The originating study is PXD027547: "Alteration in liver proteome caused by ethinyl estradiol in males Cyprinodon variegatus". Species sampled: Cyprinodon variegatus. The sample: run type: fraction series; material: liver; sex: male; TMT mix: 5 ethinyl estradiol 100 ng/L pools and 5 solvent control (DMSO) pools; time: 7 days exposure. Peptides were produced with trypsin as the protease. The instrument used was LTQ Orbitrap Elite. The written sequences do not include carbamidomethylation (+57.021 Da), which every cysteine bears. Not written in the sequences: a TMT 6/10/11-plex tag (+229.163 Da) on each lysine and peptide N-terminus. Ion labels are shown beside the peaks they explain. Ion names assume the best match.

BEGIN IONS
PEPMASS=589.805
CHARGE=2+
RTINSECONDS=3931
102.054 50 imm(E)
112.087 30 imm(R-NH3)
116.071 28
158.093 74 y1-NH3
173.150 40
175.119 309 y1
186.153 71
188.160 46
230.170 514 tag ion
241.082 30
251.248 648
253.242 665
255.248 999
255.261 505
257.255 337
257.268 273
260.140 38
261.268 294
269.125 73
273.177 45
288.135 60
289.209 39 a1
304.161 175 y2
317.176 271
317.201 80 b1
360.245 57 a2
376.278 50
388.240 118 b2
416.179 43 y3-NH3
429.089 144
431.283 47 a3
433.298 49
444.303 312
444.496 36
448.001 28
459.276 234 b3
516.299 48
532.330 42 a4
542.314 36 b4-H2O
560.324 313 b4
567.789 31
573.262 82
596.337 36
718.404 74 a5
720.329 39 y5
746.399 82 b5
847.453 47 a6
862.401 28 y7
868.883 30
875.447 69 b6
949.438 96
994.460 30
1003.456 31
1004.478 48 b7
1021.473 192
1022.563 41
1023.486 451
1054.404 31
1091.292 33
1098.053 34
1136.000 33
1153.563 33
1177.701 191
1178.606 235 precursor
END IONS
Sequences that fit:
  SAATWEER | near certain, 99%
Monoisotopic mass: 1177.5930 Da
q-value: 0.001
Protein match: Spectrin beta, non-erythrocytic 1 (A0A3Q2FLU7)
Position in protein: 1940-1947
Observed mass: 1177.595 Da
Order taken from the database: none